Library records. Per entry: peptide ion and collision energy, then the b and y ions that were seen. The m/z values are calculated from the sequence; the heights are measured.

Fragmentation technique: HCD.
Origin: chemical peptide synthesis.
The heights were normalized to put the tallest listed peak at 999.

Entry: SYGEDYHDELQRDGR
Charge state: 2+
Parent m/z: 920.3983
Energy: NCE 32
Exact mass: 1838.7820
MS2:
(175.119 50) <y1>;
(232.140 619) <y2>;
(251.103 50) <b2>;
(347.167 90) <y3>;
(437.230 50) <y7^2>;
(563.273 80) <y9^2>;
(644.805 999) <y10^2>;
(702.319 140) <y11^2>;
(795.351 70) <y13^2>;
(852.316 40) <b7>;
(873.454 170) <y7>;
(967.343 220) <b8>;
(988.481 40) <y8>;
(1209.469 50) <b10>;
(1337.528 50) <b11>;
(1608.656 260) <b13>

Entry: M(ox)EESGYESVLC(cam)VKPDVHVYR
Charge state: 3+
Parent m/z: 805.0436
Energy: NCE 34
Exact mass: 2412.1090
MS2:
(175.119 150) <y1>;
(277.085 310) <b2>;
(337.193 10) <y5^2>;
(338.182 90) <y2>;
(406.128 220) <b3>;
(437.251 50) <y3>;
(443.233 70) <y7^2>;
(493.160 10) <b4>;
(507.280 60) <y8^2>;
(574.310 110) <y4>;
(636.830 110) <y10^2>;
(673.378 420) <y5>;
(693.372 160) <y11^2>;
(742.906 20) <y12^2>;
(786.422 160) <y13^2>;
(788.405 50) <y6>;
(850.943 110) <y14^2>;
(885.458 999) <y7>;
(932.475 80) <y15^2>;
(960.985 100) <y16^2>;
(1004.501 170) <y17^2>;
(1013.553 400) <y8>;
(1069.023 60) <y18^2>;
(1112.621 200) <y9>;
(1133.544 20) <y19^2>;
(1272.652 300) <y10>;
(1385.736 280) <y11>;
(1484.804 50) <y12>;
(1571.836 70) <y13>

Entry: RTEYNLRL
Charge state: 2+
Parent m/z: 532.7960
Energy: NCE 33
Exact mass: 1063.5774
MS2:
(132.102 200) <y1>;
(258.156 90) <b2>;
(288.203 100) <y2>;
(332.656 60) <b5^2>;
(387.199 500) <b3>;
(389.198 20) <b6^2>;
(401.287 100) <y3>;
(454.745 70) <y7^2>;
(467.249 999) <b7^2>;
(515.330 60) <y4>;
(550.262 350) <b4>;
(664.305 939) <b5>;
(678.393 480) <y5>;
(777.389 470) <b6>;
(807.436 290) <y6>;
(908.484 589) <y7>

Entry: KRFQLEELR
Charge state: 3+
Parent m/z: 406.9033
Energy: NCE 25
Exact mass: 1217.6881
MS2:
(175.119 140) <y1>;
(216.640 30) <b3^2>;
(273.648 20) <y4^2>;
(280.669 30) <b4^2>;
(285.203 30) <b2>;
(288.203 450) <y2>;
(330.190 60) <y5^2>;
(337.211 120) <b5^2>;
(401.732 120) <b6^2>;
(417.246 699) <y3>;
(432.272 20) <b3>;
(466.253 170) <b7^2>;
(467.753 40) <y7^2>;
(545.804 280) <y8^2>;
(546.288 999) <y4>;
(560.330 90) <b4>;
(659.372 290) <y5>;
(673.414 30) <b5>;
(802.457 20) <b6>

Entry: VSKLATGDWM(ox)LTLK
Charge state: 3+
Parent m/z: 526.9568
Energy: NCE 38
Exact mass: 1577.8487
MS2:
(147.113 999) <y1>;
(187.108 240) <b2>;
(260.197 699) <y2>;
(315.203 160) <b3>;
(361.245 769) <y3>;
(386.714 20) <b8^2>;
(404.225 80) <y6^2>;
(428.287 300) <b4>;
(474.329 899) <y4>;
(479.753 30) <b9^2>;
(499.324 230) <b5>;
(553.271 30) <b10^2>;
(600.372 50) <b6>;
(621.364 799) <y5>;
(657.393 20) <b7>;
(696.881 50) <y12^2>;
(740.397 40) <y13^2>;
(772.420 290) <b8>;
(807.443 310) <y6>;
(922.470 110) <y7>;
(958.499 70) <b9>;
(979.492 190) <y8>;
(1080.539 140) <y9>;
(1151.577 170) <y10>;
(1264.661 90) <y11>

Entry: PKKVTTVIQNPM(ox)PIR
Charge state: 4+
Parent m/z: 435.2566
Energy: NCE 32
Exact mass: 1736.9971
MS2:
(175.119 160) <y1>;
(193.132 30) <y3^2>;
(226.155 50) <b2>;
(288.203 30) <y2>;
(315.176 679) <y5^2>;
(328.211 20) <b6^2>;
(354.250 20) <b3>;
(377.745 130) <b7^2>;
(385.256 999) <y3>;
(434.287 160) <b8^2>;
(453.318 30) <b4>;
(498.316 200) <b9^2>;
(532.291 100) <y4>;
(554.366 20) <b5>;
(555.338 360) <b10^2>;
(629.344 90) <y5>;
(655.414 30) <b6>;
(754.482 90) <b7>;
(867.566 50) <b8>;
(995.625 10) <b9>

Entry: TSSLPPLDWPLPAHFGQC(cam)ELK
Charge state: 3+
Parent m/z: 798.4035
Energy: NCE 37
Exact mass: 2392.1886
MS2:
(147.113 310) <y1>;
(189.087 396) <b2>;
(260.197 241) <y2>;
(276.119 396) <b3>;
(389.239 52) <y3>;
(509.742 172) <y8^2>;
(545.261 52) <y9^2>;
(549.270 241) <y4>;
(593.787 362) <y10^2>;
(677.329 103) <y5>;
(698.856 155) <y12^2>;
(734.350 551) <y6>;
(791.895 155) <y13^2>;
(849.409 103) <y14^2>;
(881.419 740) <y7>;
(954.477 138) <y16^2>;
(1002.985 327) <b18^2>;
(1018.477 396) <y8>;
(1089.515 121) <y9>;
(1186.567 999) <y10>;
(1299.651 138) <y11>;
(1396.704 655) <y12>;
(1582.783 138) <y13>;
(1697.810 52) <y14>

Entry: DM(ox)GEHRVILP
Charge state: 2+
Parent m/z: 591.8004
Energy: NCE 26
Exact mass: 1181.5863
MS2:
(116.071 170) <y1>;
(229.155 130) <y2>;
(263.070 30) <b2>;
(371.650 20) <b6^2>;
(421.185 140) <b7^2>;
(449.134 10) <b4>;
(460.769 10) <y8^2>;
(477.727 490) <b8^2>;
(534.269 999) <b9^2>;
(597.408 20) <y5>;
(734.467 30) <y6>;
(742.294 10) <b6>;
(841.362 20) <b7>;
(920.531 30) <y8>;
(954.446 120) <b8>;
(1067.530 110) <b9>

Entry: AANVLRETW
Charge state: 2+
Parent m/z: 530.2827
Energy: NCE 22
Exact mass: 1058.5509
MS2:
(143.081 190) <b2>;
(205.097 390) <y1>;
(257.124 310) <b3>;
(306.145 100) <y2>;
(356.193 280) <b4>;
(428.238 70) <b8^2>;
(435.187 30) <y3>;
(459.246 230) <y7^2>;
(469.277 50) <b5>;
(494.764 50) <y8^2>;
(591.289 280) <y4>;
(625.378 80) <b6>;
(704.373 999) <y5>;
(754.421 120) <b7>;
(803.441 260) <y6>;
(855.468 529) <b8>;
(917.484 360) <y7>;
(988.521 30) <y8>

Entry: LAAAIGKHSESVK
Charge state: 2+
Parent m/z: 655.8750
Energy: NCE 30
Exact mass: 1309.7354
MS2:
(147.113 280) <y1>;
(185.128 300) <b2>;
(256.166 410) <b3>;
(327.203 689) <b4>;
(333.213 170) <y3>;
(440.287 130) <b5>;
(492.777 170) <y9^2>;
(528.296 310) <y10^2>;
(549.288 150) <y5>;
(563.814 689) <y11^2>;
(599.333 350) <y12^2>;
(686.347 360) <y6>;
(871.463 999) <y8>;
(984.547 400) <y9>;
(1055.584 130) <y10>;
(1164.637 110) <b12>

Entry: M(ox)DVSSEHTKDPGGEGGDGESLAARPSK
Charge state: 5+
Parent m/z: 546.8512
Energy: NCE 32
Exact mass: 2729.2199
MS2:
(147.113 100) <y1>;
(234.145 30) <y2>;
(263.070 170) <b2>;
(279.672 30) <y5^2>;
(315.190 170) <y6^2>;
(331.198 150) <y3>;
(362.138 140) <b3>;
(371.732 130) <y7^2>;
(377.532 10) <y11^3>;
(382.829 10) <b10^3>;
(415.248 310) <y8^2>;
(415.546 20) <y13^3>;
(449.170 20) <b4>;
(453.194 10) <b13^3>;
(479.769 70) <y9^2>;
(487.299 100) <y4>;
(496.209 30) <b14^3>;
(508.280 390) <y10^2>;
(528.925 100) <y17^3>;
(558.336 450) <y5>;
(565.794 220) <y11^2>;
(572.565 10) <b17^3>;
(573.740 30) <b10^2>;
(591.572 30) <b18^3>;
(594.304 160) <y12^2>;
(622.815 609) <y13^2>;
(629.373 999) <y6>;
(643.648 30) <y20^3>;
(679.288 20) <b13^2>;
(687.336 70) <y14^2>;
(715.847 90) <y15^2>;
(732.349 10) <y22^3>;
(742.457 190) <y7>;
(743.809 20) <b14^2>;
(744.358 60) <y16^2>;
(772.320 10) <b15^2>;
(790.370 40) <y24^3>;
(792.884 80) <y17^2>;
(800.831 20) <b16^2>;
(829.489 200) <y8>;
(850.398 30) <y18^2>;
(858.344 30) <b17^2>;
(886.855 30) <b18^2>;
(903.351 10) <b8>;
(914.445 30) <y19^2>;
(951.376 50) <b19^2>;
(958.532 20) <y9>;
(1015.553 30) <y10>;
(1146.473 10) <b10>

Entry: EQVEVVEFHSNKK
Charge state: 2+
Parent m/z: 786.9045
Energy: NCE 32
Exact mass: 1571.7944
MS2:
(147.113 90) <y1>;
(258.108 999) <b2>;
(275.208 50) <y2>;
(357.177 270) <b3>;
(389.251 100) <y3>;
(445.230 20) <y7^2>;
(476.283 290) <y4>;
(486.219 250) <b4>;
(494.764 50) <y8^2>;
(544.298 80) <y9^2>;
(549.267 10) <b9^2>;
(585.288 120) <b5>;
(608.820 100) <y10^2>;
(613.342 340) <y5>;
(658.354 220) <y11^2>;
(684.356 40) <b6>;
(722.383 30) <y12^2>;
(760.410 410) <y6>;
(813.399 50) <b7>;
(889.453 490) <y7>;
(960.467 20) <b8>;
(988.521 799) <y8>;
(1087.589 470) <y9>;
(1097.526 30) <b9>;
(1216.632 599) <y10>;
(1315.700 420) <y11>;
(1426.696 20) <b12>

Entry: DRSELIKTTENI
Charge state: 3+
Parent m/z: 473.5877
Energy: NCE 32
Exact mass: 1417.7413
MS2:
(132.102 774) <y1>;
(244.609 48) <b4^2>;
(246.145 113) <y2>;
(272.135 81) <b2>;
(301.151 16) <b5^2>;
(359.167 48) <b3>;
(472.264 161) <b8^2>;
(488.210 902) <b4>;
(522.788 161) <b9^2>;
(587.309 177) <b10^2>;
(601.294 919) <b5>;
(644.331 354) <b11^2>;
(705.378 32) <y6>;
(714.378 999) <b6>;
(842.473 177) <b7>;
(943.521 16) <b8>